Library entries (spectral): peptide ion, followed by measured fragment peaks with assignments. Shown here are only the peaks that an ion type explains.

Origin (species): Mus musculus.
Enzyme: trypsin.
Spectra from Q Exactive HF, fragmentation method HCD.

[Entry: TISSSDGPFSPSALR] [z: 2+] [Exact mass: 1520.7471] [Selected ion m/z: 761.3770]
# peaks
120.081 30 imm. F
155.082 6 GP internal
175.118 30 y1
187.144 100 a2
197.128 18 b2-H2O
201.123 9 IS internal
215.138 28 b2
543.323 34 y5
630.358 14 y6
874.478 25 y8
931.496 45 y9
1046.520 16 y10
1133.555 10 y11
1220.593 12 y12
1307.619 34 y13
How sure: high, 99%

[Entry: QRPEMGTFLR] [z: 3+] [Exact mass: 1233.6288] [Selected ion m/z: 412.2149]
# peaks
120.081 100 imm. F
158.092 9 y1-NH3
175.118 29 y1
268.140 23 b2-NH3
285.166 8 b2
288.201 17 y2
365.192 8 b3-NH3
435.269 17 y3
483.266 11 a4
494.232 18 b4-NH3
511.261 28 b4
536.318 11 y4
575.327 12 y5-H2O
593.340 26 y5
How sure: high, 99%